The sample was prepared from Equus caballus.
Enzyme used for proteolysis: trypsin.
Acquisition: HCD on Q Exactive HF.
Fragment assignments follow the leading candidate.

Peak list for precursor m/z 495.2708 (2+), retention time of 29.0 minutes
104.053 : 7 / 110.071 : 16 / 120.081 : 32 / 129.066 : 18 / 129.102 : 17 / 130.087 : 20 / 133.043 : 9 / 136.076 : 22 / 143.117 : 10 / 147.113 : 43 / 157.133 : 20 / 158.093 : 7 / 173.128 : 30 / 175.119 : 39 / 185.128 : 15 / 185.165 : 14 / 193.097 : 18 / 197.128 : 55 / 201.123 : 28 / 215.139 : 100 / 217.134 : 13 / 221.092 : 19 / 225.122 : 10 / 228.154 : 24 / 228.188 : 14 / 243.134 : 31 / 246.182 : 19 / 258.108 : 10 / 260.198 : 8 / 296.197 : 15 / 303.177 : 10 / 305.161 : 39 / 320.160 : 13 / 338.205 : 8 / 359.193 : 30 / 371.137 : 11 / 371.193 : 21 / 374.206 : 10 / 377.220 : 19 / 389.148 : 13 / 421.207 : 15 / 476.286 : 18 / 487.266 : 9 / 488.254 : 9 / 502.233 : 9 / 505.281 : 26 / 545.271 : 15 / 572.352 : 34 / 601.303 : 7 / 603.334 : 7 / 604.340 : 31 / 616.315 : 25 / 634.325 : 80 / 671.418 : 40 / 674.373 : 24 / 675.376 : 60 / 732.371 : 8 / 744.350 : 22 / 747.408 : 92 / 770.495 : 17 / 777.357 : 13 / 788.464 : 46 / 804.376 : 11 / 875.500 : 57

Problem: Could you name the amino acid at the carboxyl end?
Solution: The residue is lysine (K).

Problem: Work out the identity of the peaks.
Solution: y1 +K at 147.113, y2 +V at 246.182, y3 +M at 377.220, y4 +Q at 505.281, y5 +E at 634.325, y6 +I at 747.408, y6++ at 374.206, b2 +EI at 243.134, y1-H2O at 129.102, y1-NH3 at 130.087, y4-NH3 at 488.254, y5-H2O at 616.315, b2-H2O at 225.122, b3-H2O at 338.205, a2 at 215.139, internal-EQM-H2O at 371.137, internal-IEQ at 371.193, internal-EQM at 389.148, internal-IEQM at 502.233, immonium M at 104.053

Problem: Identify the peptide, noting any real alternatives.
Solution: EIIEQMVK
Match probability: 99%
Another precursor seems to contribute: ISLAQSLTR, 2+, precursor 494.79. Ions: y1 at 175.119, b2 at 201.123, y4 at 476.286, y5 at 604.340, y6 at 675.376, y7 at 788.464, y8 at 875.500